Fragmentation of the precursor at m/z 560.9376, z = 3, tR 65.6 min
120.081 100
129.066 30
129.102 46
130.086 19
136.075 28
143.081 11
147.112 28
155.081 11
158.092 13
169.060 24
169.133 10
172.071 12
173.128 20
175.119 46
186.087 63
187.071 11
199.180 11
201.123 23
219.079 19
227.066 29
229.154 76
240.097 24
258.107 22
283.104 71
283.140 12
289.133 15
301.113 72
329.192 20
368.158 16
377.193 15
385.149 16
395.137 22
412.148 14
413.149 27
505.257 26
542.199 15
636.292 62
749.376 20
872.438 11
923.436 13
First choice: EQQATVTSSIMQAMR - firm
Bond coverage: 7 of 14 | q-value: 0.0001 | From protein: Enhancer of mRNA-decapping protein 4 (Edc4, Q3UJB9) | Protein's organism: Mus musculus
Peaks accounted for:
- y1-NH3, 158.092
- y1, 175.119
- b2-H2O, 240.097
- b2, 258.107
- y2-NH3, 289.133
- b3-H2O, 368.158
- y3, 377.193
- y4, 505.257
- y5, 636.292
- y6, 749.376
- y8, 923.436

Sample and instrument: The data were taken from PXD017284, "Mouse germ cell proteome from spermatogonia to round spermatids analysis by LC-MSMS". Sample origin: Mus musculus. Conditions of this sample: material: male germ cells; fraction: fraction 3. The proteins underwent trypsin digestion. The peptide ions were fragmented by HCD; the mass spectrometer was Q Exactive HF.